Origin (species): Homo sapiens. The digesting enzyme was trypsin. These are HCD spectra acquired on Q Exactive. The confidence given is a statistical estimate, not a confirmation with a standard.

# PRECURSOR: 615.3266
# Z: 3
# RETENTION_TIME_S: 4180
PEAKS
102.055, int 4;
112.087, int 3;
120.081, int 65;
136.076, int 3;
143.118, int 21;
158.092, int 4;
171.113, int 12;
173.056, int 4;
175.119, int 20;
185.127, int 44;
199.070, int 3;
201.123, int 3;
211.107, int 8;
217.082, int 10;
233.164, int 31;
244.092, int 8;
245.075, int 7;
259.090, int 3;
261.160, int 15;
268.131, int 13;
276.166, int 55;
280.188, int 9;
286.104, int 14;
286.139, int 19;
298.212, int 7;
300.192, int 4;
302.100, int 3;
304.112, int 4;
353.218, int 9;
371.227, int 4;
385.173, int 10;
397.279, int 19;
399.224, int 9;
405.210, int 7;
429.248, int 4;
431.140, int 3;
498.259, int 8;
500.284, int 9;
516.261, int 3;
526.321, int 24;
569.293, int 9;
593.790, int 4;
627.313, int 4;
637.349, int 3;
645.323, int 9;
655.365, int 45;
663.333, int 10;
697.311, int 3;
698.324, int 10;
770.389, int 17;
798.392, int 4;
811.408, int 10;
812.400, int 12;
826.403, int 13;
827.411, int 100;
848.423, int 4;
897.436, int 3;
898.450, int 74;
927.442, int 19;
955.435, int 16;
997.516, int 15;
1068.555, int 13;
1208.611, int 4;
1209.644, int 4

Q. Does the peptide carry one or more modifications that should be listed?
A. The answer is yes: a heavy SILAC label on R17.

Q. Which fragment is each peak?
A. y7 = 827.411 | y8 = 898.450 | F immonium = 120.081 | y5 = 655.365 | y1 = 185.127 | a2 = 233.164 | y4 = 526.321 | AV-CO internal = 143.118 | y3 = 397.279 | y6 = 770.389 | b2 = 261.160 | y9 = 997.516 | SES-H2O internal = 286.104 | y10 = 1068.555 | AV internal = 171.113 | SE internal = 217.082 | b6 = 663.333 | b6-H2O = 645.323 | AGD internal = 244.092 | y2 = 298.212 | DE internal = 245.075 | SVLA internal = 371.227 | SVL internal = 300.192 | SES internal = 304.112 | E immonium = 102.055 | GD internal = 173.056 | EE internal = 259.090 | GDEE internal = 431.140 | GDE internal = 302.100 | LS internal = 201.123 | y5-H2O = 637.349 | SE-H2O internal = 199.070

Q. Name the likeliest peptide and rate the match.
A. FLSESVLAVAGDEEVIR(+10)
Match confidence: firm, 99%

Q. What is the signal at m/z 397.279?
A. It is y3 at m/z 397.279: the last 3 residues (VIR), charge 1+.

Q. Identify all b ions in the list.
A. b2 and b6.

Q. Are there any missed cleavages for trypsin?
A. Count: 0.

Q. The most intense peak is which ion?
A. m/z: 827.411 | Ion: y7 | Description: the last 7 residues (GDEEVIR), charge 1+